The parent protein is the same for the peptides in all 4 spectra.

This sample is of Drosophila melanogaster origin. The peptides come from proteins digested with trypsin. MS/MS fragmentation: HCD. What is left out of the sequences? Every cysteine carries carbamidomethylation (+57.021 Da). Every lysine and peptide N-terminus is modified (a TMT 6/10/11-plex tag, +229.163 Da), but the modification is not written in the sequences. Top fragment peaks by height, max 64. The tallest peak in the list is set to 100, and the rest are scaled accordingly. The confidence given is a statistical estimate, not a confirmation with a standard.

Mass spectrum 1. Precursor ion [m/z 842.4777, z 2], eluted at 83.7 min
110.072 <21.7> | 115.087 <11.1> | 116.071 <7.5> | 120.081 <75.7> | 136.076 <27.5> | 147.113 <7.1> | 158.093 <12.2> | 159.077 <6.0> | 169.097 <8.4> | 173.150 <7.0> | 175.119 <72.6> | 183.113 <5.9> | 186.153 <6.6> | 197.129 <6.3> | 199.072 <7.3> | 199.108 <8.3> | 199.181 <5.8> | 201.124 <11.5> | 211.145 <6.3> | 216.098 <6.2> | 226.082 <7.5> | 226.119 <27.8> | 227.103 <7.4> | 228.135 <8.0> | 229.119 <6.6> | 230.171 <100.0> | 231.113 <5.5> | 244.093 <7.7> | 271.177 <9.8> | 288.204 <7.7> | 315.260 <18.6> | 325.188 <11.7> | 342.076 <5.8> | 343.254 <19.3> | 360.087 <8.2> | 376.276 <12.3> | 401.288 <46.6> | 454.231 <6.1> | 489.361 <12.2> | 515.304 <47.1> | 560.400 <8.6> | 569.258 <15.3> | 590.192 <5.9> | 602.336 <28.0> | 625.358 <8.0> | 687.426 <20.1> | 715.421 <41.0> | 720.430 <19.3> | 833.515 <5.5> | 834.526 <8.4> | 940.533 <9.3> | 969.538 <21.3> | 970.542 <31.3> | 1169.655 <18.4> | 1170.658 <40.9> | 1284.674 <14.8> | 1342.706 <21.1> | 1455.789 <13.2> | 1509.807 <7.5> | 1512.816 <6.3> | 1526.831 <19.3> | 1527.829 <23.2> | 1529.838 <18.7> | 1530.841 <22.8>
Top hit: LGDSIPQVEDLLR, 0.99
Peak annotations: y(1)-NH3 158.09, y(1) 175.12, cleaved tag 230.17, y(2)-NH3 271.18, y(2) 288.20, a(1) 315.26, internal PQV 325.19, b(1) 343.25, y(3) 401.29, internal PQVE 454.23, b(3) 515.30, internal PQVED 569.26, b(4) 602.34, a(5) 687.43, b(5) 715.42, b(7) 940.53, y(8) 969.54, y(10) 1169.66, y(11) 1284.67

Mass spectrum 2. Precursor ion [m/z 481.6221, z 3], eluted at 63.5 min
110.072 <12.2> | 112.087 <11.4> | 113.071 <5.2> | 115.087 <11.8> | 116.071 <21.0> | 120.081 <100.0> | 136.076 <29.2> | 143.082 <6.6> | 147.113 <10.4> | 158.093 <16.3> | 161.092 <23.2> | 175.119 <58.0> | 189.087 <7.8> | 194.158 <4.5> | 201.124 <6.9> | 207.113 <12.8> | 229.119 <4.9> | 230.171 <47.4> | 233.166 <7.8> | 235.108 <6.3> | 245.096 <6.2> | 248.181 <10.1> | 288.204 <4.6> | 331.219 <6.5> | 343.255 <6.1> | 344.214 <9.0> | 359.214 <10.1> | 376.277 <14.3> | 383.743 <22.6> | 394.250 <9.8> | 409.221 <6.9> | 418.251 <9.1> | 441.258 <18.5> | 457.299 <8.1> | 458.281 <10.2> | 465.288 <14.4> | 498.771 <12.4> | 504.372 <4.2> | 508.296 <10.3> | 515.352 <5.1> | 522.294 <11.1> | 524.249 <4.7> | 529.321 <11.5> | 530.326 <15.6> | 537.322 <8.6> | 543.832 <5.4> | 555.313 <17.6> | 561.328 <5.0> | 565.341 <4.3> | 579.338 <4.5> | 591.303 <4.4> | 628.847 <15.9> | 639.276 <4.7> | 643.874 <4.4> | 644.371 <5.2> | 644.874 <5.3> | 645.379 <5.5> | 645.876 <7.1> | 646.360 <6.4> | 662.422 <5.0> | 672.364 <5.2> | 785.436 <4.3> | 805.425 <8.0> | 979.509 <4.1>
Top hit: EVALRDELLR, 0.99
Peak annotations: immonium R-NH3 112.09, y(1)-NH3 158.09, y(1) 175.12, cleaved tag 230.17, y(2) 288.20, a(1) 331.22, b(1) 359.21, b(2) 458.28, b(3) 529.32, y(4) 530.33

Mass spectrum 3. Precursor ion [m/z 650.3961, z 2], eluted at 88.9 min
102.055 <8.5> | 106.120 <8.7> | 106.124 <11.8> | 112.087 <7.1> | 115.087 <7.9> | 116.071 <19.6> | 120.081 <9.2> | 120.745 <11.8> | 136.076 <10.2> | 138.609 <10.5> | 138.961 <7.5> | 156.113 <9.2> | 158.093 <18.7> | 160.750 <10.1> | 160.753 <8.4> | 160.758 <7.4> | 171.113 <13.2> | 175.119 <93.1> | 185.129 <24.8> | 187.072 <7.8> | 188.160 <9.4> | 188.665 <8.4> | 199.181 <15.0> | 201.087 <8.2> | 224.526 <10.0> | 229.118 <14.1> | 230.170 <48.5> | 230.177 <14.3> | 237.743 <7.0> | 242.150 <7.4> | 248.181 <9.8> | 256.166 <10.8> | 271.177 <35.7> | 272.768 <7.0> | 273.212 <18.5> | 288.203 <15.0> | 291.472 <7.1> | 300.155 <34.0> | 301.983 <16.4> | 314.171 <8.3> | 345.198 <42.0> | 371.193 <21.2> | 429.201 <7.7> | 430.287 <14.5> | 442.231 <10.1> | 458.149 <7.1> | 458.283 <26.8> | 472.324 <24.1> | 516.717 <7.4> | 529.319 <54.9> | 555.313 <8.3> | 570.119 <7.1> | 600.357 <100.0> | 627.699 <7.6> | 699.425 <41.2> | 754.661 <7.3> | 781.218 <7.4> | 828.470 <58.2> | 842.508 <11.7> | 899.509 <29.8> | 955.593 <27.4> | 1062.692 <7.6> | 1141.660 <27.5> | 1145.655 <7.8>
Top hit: DLAAVEALIR, 0.99
Peak annotations: immonium E 102.06, immonium R-NH3 112.09, y(1)-NH3 158.09, internal AV 171.11, y(1) 175.12, internal LA 185.13, internal EA 201.09, internal VE 229.12, cleaved tag 230.17, internal AAV 242.15, internal LAA 256.17, y(2)-NH3 271.18, y(2) 288.20, internal AVE 300.16, internal EAL 314.17, b(1) 345.20, internal AAVE 371.19, a(2) 430.29, b(2) 458.28, y(4) 472.32, b(3) 529.32, b(4) 600.36, b(5) 699.43, b(6) 828.47, y(8) 842.51, b(7) 899.51, y(9) 955.59

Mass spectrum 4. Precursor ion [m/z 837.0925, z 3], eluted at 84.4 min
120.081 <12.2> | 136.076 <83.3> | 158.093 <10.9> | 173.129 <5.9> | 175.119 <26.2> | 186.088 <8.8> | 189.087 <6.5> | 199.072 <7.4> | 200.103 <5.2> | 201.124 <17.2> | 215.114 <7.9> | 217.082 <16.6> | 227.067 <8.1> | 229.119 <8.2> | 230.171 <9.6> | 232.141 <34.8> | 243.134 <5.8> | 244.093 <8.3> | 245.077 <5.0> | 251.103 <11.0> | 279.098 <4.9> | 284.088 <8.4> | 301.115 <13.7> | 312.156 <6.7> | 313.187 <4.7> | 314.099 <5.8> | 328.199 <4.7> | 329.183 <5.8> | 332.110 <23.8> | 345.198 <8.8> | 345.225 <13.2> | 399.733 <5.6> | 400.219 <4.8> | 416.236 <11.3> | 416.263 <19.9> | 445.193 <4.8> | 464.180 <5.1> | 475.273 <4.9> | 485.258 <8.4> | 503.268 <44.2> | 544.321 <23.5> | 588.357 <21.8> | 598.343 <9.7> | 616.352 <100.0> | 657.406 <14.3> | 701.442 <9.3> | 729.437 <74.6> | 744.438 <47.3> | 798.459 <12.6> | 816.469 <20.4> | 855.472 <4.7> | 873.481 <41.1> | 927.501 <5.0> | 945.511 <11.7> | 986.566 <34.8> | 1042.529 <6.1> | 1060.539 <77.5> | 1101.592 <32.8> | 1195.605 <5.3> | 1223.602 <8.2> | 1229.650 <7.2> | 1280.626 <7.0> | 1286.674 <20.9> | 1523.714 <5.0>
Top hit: DASLISEDYGQDLESIQALGR, 0.99
Peak annotations: immonium Y 136.08, y(1)-NH3 158.09, internal SL-CO 173.13, y(1) 175.12, internal GQ 186.09, internal SE-CO 189.09, internal SE-H2O 199.07, internal QA 200.10, internal SL 201.12, y(2)-NH3 215.11, internal SE 217.08, internal ED-H2O 227.07, internal DL 229.12, cleaved tag 230.17, y(2) 232.14, internal LE 243.13, internal QD 244.09, internal ED 245.08, internal DY-CO 251.10, internal DY 279.10, internal GQD 301.12, internal IQA 313.19, internal SED-H2O 314.10, y(3)-NH3 328.20, internal SIQ 329.18, internal SED 332.11, b(1) 345.20, y(3) 345.23, internal SIQA 400.22, b(2) 416.24, y(4) 416.26, internal ISED 445.19, internal DYGQ 464.18, a(3) 475.27, b(3)-H2O 485.26, b(3) 503.27, y(5) 544.32, a(4) 588.36, b(4)-H2O 598.34, b(4) 616.35, y(6) 657.41, a(5) 701.44, b(5) 729.44, y(7) 744.44, b(6)-H2O 798.46, b(6) 816.47, y(8)-H2O 855.47, y(8) 873.48, b(7)-H2O 927.50, b(7) 945.51, y(9) 986.57, b(8)-H2O 1042.53, b(8) 1060.54, y(10) 1101.59, a(9) 1195.61, b(9) 1223.60, y(11) 1229.65, b(10) 1280.63, y(12) 1286.67, b(12) 1523.71

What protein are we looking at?
Karst, isoform E (kst, A8JNJ6).